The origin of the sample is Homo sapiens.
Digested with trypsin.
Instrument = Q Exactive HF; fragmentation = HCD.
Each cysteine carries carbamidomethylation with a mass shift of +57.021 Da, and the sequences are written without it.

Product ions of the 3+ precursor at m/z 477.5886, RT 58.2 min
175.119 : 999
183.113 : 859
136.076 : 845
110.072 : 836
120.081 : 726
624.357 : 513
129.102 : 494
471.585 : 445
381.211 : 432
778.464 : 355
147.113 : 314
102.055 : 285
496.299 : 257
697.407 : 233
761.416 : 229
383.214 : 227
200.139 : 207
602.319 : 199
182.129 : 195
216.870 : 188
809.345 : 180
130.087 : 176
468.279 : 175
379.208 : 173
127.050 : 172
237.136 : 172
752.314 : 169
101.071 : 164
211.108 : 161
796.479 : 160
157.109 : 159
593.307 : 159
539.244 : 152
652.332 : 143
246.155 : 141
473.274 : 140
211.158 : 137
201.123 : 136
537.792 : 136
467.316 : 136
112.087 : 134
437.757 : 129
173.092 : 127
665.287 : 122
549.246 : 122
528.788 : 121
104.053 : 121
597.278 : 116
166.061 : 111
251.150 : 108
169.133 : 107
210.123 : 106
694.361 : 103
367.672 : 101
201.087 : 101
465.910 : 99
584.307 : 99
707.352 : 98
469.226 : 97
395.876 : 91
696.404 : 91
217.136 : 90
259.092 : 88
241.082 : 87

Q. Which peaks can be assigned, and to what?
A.
175.119  y1
246.155  y2
383.214  y3
496.299  y4
624.357  y5
761.416  y6
381.211  y6^2
437.757  y7^2
473.274  y8^2
537.792  y9^2
602.319  y10^2
593.307  b10^2
157.109  y1-H2O
528.788  y9-H2O^2
210.123  b2-H2O
211.108  b2-NH3
539.244  b5-H2O
652.332  b6-H2O
584.307  b10-H2O^2
101.071  a1
200.139  a2
471.585  parent-H2O^3
173.092  int. EA-CO
201.087  int. EA
241.082  int. EE-H2O
251.150  int. LH
259.092  int. EE
379.208  int. LHQ
102.055  E immonium
110.072  H immonium
112.087  R-NH3 immonium

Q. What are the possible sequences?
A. QVEEALHQLHAR (prob. 0.99)

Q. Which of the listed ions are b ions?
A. b10.

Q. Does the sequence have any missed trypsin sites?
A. No missed cleavages.

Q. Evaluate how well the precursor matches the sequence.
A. m/z (calc) = 477.5881; error = +0.9 ppm.